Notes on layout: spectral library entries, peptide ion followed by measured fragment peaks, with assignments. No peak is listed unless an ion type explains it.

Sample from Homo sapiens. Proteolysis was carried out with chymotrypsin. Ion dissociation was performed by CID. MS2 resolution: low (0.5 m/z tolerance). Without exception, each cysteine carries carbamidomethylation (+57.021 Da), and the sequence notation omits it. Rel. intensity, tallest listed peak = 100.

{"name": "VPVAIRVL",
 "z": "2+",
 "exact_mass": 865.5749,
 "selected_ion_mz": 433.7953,
 "peaks": [[169.1,6,"a2+"],[197.2,9,"b2+"],[296.2,4,"b3+"],[335.8,6,"y6++"],[339.2,2,"a4+"],[367.3,4,"b4+"],[384.4,100,"y7++"],[387.3,3,"y3+"],[480.4,1,"b5+"],[500.4,11,"y4+"],[501.4,2,"y4+ iso1"],[571.4,24,"y5+"],[572.4,4,"y5+ iso1"],[636.4,2,"b6+"],[670.5,27,"y6+"],[671.4,6,"y6+ iso1"],[735.4,3,"b7+"],[736.4,1,"b7+ iso1"],[767.4,5,"y7+"],[768.5,1,"y7+ iso1"]]}
Match probability: 99%

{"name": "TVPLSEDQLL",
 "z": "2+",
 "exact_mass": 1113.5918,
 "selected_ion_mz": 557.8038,
 "peaks": [[173.1,10,"a2+"],[201.1,13,"b2+"],[245.2,10,"y2+"],[393.3,8,"b4-H2O+"],[411.2,50,"b4+"],[488.3,90,"y4+"],[489.3,11,"y4+ iso1"],[498.3,16,"b5+"],[549.0,100,"precursor-H2O++"],[609.4,24,"b6-H2O+"],[617.4,14,"y5+"],[627.4,79,"b6+"],[628.3,12,"b6+ iso1"],[704.3,95,"y6+"],[705.3,19,"y6+ iso1"],[742.5,8,"b7+"],[870.4,35,"b8+"],[871.4,11,"b8+ iso1"],[896.5,10,"y8-H2O+"],[914.5,45,"y8+"],[915.5,11,"y8+ iso1"],[983.5,65,"b9+"],[984.5,20,"b9+ iso1"]]}
Match probability: 99%